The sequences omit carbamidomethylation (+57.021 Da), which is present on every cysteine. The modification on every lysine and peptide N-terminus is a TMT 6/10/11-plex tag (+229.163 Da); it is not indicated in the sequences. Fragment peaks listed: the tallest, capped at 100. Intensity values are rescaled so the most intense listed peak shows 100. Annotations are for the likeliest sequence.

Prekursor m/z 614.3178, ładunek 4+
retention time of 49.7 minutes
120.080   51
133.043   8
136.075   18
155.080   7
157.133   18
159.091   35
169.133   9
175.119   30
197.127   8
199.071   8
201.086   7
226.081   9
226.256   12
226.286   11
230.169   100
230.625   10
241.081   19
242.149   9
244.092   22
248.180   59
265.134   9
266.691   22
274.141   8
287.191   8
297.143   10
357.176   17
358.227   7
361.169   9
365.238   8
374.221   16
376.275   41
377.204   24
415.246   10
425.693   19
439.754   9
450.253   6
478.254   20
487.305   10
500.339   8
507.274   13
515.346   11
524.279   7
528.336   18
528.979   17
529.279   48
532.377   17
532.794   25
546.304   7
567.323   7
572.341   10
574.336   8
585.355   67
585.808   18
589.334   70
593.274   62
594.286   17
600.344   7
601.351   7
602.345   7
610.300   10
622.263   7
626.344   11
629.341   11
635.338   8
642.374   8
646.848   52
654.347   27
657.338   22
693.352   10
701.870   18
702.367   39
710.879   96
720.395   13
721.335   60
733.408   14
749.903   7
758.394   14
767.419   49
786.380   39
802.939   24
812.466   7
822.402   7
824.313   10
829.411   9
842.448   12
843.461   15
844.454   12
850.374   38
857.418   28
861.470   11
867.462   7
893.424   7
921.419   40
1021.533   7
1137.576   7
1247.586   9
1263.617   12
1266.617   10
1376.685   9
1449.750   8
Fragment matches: {"376.275": "y(1)", "532.377": "y(2)", "266.691": "y(2)^2", "439.754": "y(4)^2", "532.794": "y(5)^2", "589.334": "y(6)^2", "646.848": "y(7)^2", "710.879": "y(8)^2", "767.419": "y(9)^2", "802.939": "y(10)^2", "867.462": "y(11)^2", "693.352": "y(14)^3", "377.204": "b(1)", "478.254": "b(2)", "593.274": "b(3)", "721.335": "b(4)", "850.374": "b(5)", "921.419": "b(6)", "515.346": "y(2)-17", "861.470": "y(4)-17", "524.279": "y(5)-17^2", "701.870": "y(8)-18^2", "702.367": "y(8)-17^2", "529.279": "b(3)-64", "657.338": "b(4)-64", "786.380": "b(5)-64", "857.418": "b(6)-64", "450.253": "a(2)", "893.424": "a(6)", "201.086": "internal EA", "242.149": "internal IQ", "244.092": "internal DQ", "357.176": "internal IQD", "159.091": "imm(W)", "230.169": "cleaved tag"}
First choice: M(ox)TDQEAIQDLWQW(diox)RK
Confidence: fairly confident
PTMs: oxidation on M1 and dioxidation on W13
Elemental formula: C102[13C]8H170N26[15N]2O33S
Calculated mass: 2453.2415 Da
Precursor error: +0.2 ppm
Intensity explained: 56%
Bonds covered: 13 of 14
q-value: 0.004
Source protein: Nucleophosmin (NPM1, P06748)
Location: 278-292
Neutral mass: 2453.242 Da
Order not fixed by the main ion series: Q12-W13

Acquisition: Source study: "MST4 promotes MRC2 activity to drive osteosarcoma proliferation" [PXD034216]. Derived from Homo sapiens. Digested with trypsin. Setup: Orbitrap Fusion, HCD.